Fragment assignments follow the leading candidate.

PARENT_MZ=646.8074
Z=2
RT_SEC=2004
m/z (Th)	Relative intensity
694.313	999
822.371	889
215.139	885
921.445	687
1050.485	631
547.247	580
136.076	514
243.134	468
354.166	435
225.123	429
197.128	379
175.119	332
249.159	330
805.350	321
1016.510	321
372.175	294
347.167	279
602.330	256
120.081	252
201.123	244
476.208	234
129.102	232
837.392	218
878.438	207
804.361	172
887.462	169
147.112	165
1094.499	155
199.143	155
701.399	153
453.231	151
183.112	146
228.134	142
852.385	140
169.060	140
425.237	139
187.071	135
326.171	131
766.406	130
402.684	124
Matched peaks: y1 at 175.119 | y3 at 347.167 | y4 at 476.208 | y5 at 547.247 | y6 at 694.313 | y7 at 822.371 | y8 at 921.445 | y9 at 1050.485 | b2 at 243.134 | b3 at 372.175 | y7-18 at 804.361 | y7-17 at 805.350 | y7-18^2+ at 402.684 | b2-18 at 225.123 | b3-18 at 354.166 | b4-18 at 453.231 | a2 at 215.139 | int. EG-18 at 169.060 | int. EG at 187.071 | int. VQ at 228.134 | immonium F at 120.081
Best match: ELEVQFAEGDR, probability 99%
Elemental formula: C55H85N15O21
Precursor mass error: -3.2 ppm
Intensity explained: 67%
Cleavages seen: 8 of 10
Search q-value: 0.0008
From protein: Serine/arginine-rich splicing factor 10 (SRSF12, A0A2B4S7H9)
Neutral mass: 1291.600 Da
Order not shown by the fragments: E1-L2, G9-D10

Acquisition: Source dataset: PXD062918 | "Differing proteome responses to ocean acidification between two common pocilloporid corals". Organism of origin: Stylophora pistillata. Conditions of this sample: material: whole body tissue; treatment: seawater pCO2 ~940 ppm; time: 62 days; medium: seawater at 28 C; method: Q Exactive HF, label-free. Digested with trypsin. Method used for fragmentation: HCD.